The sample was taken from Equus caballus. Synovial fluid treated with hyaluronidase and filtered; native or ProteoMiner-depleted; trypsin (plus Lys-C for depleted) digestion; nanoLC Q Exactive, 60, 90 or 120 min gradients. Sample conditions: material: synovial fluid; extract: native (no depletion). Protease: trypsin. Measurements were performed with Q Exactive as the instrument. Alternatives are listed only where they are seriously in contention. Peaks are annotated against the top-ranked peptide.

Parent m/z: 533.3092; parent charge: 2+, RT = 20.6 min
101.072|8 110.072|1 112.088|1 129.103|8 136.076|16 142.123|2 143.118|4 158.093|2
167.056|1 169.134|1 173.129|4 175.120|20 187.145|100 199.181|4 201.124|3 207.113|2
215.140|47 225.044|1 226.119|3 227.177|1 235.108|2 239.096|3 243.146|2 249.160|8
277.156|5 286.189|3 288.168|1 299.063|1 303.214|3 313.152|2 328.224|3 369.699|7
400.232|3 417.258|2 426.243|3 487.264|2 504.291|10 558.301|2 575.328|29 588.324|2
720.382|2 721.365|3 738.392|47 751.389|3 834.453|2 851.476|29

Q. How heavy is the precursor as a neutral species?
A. 1064.604 Da, i.e. (m/z − 1.00728) × 2.

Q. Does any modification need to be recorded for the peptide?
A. No modifications to list.

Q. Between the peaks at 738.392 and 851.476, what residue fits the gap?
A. The difference is 113.084, which corresponds to leucine or isoleucine (L/I), residue mass 113.084.

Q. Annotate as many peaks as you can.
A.
y1 175.120
y2 303.214
y3 417.258
y4 504.291
y5 575.328
y5++ 288.168
y6 738.392
y6++ 369.699
y7 851.476
y7++ 426.243
b2 215.140
b3 328.224
y1-NH3 158.093
y2-NH3 286.189
y3-NH3 400.232
y4-NH3 487.264
y5-NH3 558.301
y6-H2O 720.382
y6-NH3 721.365
y7-NH3 834.453
a2 187.145
internal LI-CO 199.181
internal YA-CO 207.113
internal LI 227.177
internal YA 235.108
internal NK 243.146
internal IY-CO 249.160
internal IY 277.156
imm R-NH3 112.088
imm Y 136.076

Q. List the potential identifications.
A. TLIYASNKR - 99%

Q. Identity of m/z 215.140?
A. The ion at m/z 215.140 is b2, corresponding to the first 2 residues (TL), charge 1+.

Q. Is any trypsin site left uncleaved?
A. n = 1; after K8.

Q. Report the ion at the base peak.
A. At m/z 187.145 the ion is a2, which denotes the first 2 residues (TL), charge 1+, minus CO.

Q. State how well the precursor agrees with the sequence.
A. The m/z calculates to 533.3062, so the error is +5.6 ppm.